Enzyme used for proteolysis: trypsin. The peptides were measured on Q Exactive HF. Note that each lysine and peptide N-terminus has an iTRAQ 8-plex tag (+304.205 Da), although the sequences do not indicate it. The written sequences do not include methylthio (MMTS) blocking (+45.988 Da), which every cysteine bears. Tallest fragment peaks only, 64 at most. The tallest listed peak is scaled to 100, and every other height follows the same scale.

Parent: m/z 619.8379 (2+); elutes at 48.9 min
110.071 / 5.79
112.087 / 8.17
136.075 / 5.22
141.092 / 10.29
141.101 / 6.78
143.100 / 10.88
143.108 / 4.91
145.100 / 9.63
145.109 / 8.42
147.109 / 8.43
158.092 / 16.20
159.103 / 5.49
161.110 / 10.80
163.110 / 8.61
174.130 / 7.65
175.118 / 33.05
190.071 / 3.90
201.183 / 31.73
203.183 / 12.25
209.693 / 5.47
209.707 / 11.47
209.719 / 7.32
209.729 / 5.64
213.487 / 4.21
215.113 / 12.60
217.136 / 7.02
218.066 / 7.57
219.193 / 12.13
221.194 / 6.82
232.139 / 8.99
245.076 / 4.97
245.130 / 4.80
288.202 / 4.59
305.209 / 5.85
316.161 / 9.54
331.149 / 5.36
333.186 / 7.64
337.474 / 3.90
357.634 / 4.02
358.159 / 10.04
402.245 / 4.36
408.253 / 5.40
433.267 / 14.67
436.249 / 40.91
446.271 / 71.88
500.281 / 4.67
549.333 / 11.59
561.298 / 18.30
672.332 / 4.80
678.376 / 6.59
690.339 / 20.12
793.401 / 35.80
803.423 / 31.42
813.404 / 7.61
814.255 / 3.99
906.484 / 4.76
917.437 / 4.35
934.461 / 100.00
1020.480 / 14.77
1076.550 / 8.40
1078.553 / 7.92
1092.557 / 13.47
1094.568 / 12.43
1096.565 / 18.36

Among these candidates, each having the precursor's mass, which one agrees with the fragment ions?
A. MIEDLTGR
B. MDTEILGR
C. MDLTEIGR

It's A: MIEDLTGR. Tally of matched b and y ions: 12 for A, 4 for B and 4 for C.

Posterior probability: 0.99
Explained peaks:
y1	175.118
y2	232.139
y3	333.186
y4	446.271
y5	561.298
y6	690.339
y7	803.423
b1	436.249
b2	549.333
b3	678.376
b4	793.401
b5	906.484
y1-NH3	158.092
y2-NH3	215.113
y3-NH3	316.161
y6-H2O	672.332
a1	408.253
ED internal	245.076
IED internal	358.159
imm(R-NH3)	112.087
whole tag	305.209